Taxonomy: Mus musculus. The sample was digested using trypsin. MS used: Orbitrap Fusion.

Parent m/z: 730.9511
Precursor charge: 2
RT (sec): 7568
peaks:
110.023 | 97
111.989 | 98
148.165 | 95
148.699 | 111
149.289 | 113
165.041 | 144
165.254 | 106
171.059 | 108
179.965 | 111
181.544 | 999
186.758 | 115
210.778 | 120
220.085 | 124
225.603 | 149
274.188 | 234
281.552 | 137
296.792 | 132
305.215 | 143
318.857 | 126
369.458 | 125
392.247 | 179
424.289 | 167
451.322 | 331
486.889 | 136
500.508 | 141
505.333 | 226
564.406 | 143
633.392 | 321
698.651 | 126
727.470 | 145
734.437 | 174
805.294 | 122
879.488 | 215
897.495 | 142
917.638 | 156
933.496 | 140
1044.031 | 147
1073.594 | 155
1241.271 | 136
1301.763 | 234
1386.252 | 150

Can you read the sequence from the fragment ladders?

Precursor at m/z 730.9511 and 2+, hence neutral mass 1459.888 Da.

The y ions, taken from the C-terminus, build up from water plus a proton (19.018):
y1 451.322: +432.304 = K(+304.21)
y2 564.406: +113.084 = L/I
y3 727.470: +163.064 = Y
What remains between the final y ion and the whole peptide (MH+)? 733.42 = a gap of unknown composition

b ions read from the N-terminal end; the starting point is a proton (1.007):
b1 392.247: +391.240 = S with the terminal +304.21
b2 505.333: +113.086 = L/I
b3 633.392: +128.059 = Q
b4 734.437: +101.045 = T
b5 897.495: +163.058 = Y
Interval from the last b ion to the full peptide (MH+ less H2O): 545.39 = a mass that would fit K(+304.21) + L/I

The matching peptide is (+304.21)-SLQTYLK(+304.21); 1459.890 Da is its calculated mass. The mass differences alone cannot distinguish L from I.

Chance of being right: 99%
Peak annotations: tag ion (305.215); b1 (392.247); y1 (451.322); b2 (505.333); y2 (564.406); b3 (633.392); y3 (727.470); b4 (734.437); b5-H2O (879.488); b5 (897.495)